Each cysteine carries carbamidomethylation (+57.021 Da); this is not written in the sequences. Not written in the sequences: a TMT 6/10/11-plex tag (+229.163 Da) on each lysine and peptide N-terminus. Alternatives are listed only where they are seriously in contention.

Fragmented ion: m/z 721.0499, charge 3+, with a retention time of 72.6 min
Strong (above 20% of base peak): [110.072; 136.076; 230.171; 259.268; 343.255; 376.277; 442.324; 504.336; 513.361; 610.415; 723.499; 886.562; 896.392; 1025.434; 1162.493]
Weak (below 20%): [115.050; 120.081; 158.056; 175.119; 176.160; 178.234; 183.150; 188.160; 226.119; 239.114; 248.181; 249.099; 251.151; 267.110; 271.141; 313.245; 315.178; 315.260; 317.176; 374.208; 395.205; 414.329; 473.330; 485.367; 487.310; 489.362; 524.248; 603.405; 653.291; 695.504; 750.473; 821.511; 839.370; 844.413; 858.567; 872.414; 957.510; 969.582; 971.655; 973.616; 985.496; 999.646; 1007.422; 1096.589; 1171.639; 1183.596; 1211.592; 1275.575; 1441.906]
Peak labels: [(175.119, "y1"), (395.205, "y3"), (524.248, "y4"), (653.291, "y5"), (839.370, "y6"), (896.392, "y7"), (1025.434, "y8"), (1162.493, "y9"), (1275.575, "y10"), (343.255, "b1"), (442.324, "b2"), (513.361, "b3"), (610.415, "b4"), (723.499, "b5"), (886.562, "b6"), (999.646, "b7"), (1007.422, "y8-H2O"), (315.260, "a1"), (414.329, "a2"), (485.367, "a3"), (695.504, "a5"), (858.567, "a6"), (971.655, "a7"), (239.114, "internal HE-CO"), (249.099, "internal HE-H2O"), (251.151, "internal IH"), (267.110, "internal HE"), (374.208, "internal PIY"), (110.072, "immonium H"), (136.076, "immonium Y"), (230.171, "tag ion")]
Proposed sequence: IVAPIYIHEGWEEGYR 99%
Molecular formula: C99[13C]4H150N23[15N]O27 | Calculated mass: 2160.1207 Da | Matched intensity: 66% | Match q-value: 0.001 | From protein: Spore photoproduct lyase (splB, P37956) | Precursor neutral mass: 2160.128 Da | Residues the ladder does not order: G14-Y15

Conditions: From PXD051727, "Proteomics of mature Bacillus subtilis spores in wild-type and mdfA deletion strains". The specimen is from Bacillus subtilis PY79. Conditions of this sample: strain: PY79; material: mature spores; extract: high pH reversed-phase peptide fraction; fraction: 4. Digestion protease: trypsin. Tandem mass spectra were obtained on Orbitrap Fusion.